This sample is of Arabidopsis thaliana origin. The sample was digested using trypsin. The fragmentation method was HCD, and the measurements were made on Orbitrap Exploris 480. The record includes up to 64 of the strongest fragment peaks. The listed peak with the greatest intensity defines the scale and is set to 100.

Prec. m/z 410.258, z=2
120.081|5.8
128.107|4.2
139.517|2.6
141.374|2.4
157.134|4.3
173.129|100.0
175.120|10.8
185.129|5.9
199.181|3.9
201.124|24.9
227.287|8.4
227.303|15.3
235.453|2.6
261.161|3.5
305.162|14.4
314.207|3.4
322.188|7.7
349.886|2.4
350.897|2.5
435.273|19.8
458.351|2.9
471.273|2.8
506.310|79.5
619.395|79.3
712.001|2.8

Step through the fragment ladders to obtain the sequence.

Charge 2+ and m/z 410.258 put the neutral mass of the precursor at 818.501 Da.

Beginning at water plus a proton (19.018), read the y ions from the C-terminus:
y1 175.120: +156.102 = R
y2 322.188: +147.068 = F
y3 435.273: +113.085 = L/I
y4 506.310: +71.037 = A
y5 619.395: +113.085 = L/I
MH+ - last y ion: 200.11 = a gap consistent with L/I + S, or T + V

b series | from N-terminus | start H+ (1.007):
b2 201.124: +200.117 = a gap consistent with L/I + S, or T + V
b3 314.207: +113.083 = L/I

These singly charged ions give only part of the sequence: [200.117 Da]LALFR. L is written for L/I.

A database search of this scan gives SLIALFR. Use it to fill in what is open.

- SL: calculated 200.116, observed 200.117
The whole peptide comes to 818.501 Da, against 818.501 measured.

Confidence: 98%
Fragment annotation: 175.120 y1 | 322.188 y2 | 435.273 y3 | 506.310 y4 | 619.395 y5 | 201.124 b2 | 314.207 b3 | 305.162 y2-NH3 | 173.129 a2 | 157.134 int(IA-CO) | 185.129 int(IA) | 261.161 int(LF) | 120.081 immonium F